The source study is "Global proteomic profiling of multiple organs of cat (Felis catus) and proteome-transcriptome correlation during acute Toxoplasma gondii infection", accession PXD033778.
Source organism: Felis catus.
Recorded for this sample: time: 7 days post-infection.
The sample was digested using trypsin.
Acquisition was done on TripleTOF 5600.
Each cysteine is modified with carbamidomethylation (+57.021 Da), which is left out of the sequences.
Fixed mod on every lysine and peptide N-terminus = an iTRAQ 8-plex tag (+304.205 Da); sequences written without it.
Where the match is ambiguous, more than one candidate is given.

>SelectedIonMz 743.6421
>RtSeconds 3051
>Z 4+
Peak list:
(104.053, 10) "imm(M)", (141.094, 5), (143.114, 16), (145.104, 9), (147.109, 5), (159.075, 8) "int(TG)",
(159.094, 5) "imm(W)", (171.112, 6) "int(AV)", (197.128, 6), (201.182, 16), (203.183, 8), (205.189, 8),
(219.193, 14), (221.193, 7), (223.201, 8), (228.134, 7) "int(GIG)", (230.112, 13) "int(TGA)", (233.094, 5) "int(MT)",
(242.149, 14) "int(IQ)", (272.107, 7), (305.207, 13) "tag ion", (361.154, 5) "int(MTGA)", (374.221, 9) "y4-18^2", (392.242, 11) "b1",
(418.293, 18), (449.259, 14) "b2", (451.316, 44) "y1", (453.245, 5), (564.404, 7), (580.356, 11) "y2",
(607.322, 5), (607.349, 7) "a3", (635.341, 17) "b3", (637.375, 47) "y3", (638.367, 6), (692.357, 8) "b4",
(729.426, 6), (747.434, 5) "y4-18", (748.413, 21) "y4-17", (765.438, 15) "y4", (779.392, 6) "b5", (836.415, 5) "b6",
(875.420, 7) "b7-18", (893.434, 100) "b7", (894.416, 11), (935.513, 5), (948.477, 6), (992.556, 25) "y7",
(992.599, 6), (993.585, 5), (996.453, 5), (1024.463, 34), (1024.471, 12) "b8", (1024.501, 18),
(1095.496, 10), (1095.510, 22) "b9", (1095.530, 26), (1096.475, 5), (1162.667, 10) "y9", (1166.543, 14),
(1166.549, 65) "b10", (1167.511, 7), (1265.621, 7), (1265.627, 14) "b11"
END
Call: SGWGSGGMAAVMTGALAGIGGIQGEK, near certain, 99%
Calculated monoisotopic mass: 2970.5517 Da
Matched intensity: 64%
Backbone bonds with an ion: 17 of 25
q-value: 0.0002
Species: Felis catus
Order not fixed by the main ion series: M12-A17, G18-I19, G20-I22